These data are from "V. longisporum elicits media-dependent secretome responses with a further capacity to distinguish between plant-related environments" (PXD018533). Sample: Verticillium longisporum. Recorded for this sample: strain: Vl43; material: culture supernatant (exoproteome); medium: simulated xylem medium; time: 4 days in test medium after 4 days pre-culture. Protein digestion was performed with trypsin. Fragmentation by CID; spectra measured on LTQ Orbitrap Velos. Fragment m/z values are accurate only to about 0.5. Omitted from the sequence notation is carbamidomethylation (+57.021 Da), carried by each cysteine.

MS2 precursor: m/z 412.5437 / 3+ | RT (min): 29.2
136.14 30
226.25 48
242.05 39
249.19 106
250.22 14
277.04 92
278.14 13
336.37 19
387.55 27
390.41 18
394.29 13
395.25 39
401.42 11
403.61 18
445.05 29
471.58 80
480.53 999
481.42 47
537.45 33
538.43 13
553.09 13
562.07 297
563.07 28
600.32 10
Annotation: 480.53 is y(8)^2; 562.07 is y(9)^2; 249.19 is a(2); 277.04 is b(2); 471.58 is y(8)-H2O^2; 537.45 is y(4); 136.14 is Y immonium; 445.05 is y(7)^2; 387.55 is y(6)^2; 538.43 is y(4) 13C; 600.32 is b(5)
Likeliest peptide: LYADHVFTNR (confidence 99%)
Modifications: none
Elemental formula: C56H82N16O16
Intensity explained: 84%
Bonds covered: 6 of 9
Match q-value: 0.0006
Neutral mass: 1234.609 Da
Order taken from the database: F7-R10